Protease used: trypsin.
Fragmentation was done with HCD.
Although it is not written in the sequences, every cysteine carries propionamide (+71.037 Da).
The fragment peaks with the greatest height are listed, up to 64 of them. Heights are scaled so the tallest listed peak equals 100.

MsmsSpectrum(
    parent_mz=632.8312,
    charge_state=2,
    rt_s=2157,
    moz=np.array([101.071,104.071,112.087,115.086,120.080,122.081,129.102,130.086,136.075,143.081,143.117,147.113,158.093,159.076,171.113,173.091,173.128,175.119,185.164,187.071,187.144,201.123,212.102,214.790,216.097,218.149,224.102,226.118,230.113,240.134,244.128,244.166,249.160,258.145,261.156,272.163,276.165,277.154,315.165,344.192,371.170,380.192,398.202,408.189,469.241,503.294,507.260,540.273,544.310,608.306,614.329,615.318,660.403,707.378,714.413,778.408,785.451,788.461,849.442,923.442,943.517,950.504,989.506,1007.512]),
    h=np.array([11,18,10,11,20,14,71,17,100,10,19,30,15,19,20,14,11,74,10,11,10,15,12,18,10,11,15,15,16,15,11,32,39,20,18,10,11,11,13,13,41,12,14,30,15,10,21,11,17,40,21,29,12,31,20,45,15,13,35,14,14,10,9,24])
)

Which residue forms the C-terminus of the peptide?
K, that is, lysine.

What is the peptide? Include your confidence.
* SGLGTAAVTVM[Oxidation]NK: 99%

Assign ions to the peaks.
147.113 y1 +K, 261.156 y2 +N, 408.189 y3 +M[Oxidation], 507.260 y4 +V, 608.306 y5 +T, 707.378 y6 +V, 778.408 y7 +A, 849.442 y8 +A, 950.504 y9 +T, 1007.512 y10 +G, 258.145 b3 +SGL, 315.165 b4 +G, 129.102 y1-H2O, 130.086 y1-NH3, 244.128 y2-NH3, 344.192 y3-CH4SO, 544.310 y5-CH4SO, 714.413 y7-CH4SO, 785.451 y8-CH4SO, 943.517 y10-CH4SO, 989.506 y10-H2O, 240.134 b3-H2O, 398.202 b5-H2O, 469.241 b6-H2O, 540.273 b7-H2O, 212.102 int GTA-H2O, 230.113 int GTA, 272.163 int LGT

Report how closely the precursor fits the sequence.
The calculated value is m/z 632.8319, and the resulting error is -1.1 ppm.

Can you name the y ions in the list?
y1, y2, y3, y4, y5, y6, y7, y8, y9 and y10.

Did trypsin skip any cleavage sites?
Missed sites: 0.

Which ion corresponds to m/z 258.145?
Identity of m/z 258.145: b3 - the first 3 residues (SGL), charge 1+.